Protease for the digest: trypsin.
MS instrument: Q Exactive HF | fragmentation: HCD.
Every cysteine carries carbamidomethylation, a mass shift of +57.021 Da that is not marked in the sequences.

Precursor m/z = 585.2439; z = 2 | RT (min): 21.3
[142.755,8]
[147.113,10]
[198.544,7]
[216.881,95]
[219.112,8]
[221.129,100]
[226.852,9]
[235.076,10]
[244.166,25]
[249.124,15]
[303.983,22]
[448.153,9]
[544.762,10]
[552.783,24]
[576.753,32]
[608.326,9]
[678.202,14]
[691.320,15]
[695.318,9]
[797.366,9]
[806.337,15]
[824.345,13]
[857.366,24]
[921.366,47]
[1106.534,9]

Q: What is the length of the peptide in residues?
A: Residue count: 10.

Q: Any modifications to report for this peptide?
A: Yes, the following: oxidation on M6.

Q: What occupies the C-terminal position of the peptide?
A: K (lysine).

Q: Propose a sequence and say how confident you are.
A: TFDDAM(+15.99)NDPK [0.99]

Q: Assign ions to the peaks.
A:
* 147.113 = y1+
* 221.129 = a2+
* 244.166 = y2+
* 249.124 = b2+
* 448.153 = int DAM(+15.99)N
* 806.337 = y7+
* 857.366 = y8-CH4SO+
* 921.366 = y8+

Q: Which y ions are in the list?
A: y1, y2, y7 and y8.

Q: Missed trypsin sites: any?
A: The peptide contains none.

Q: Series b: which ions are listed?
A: b2.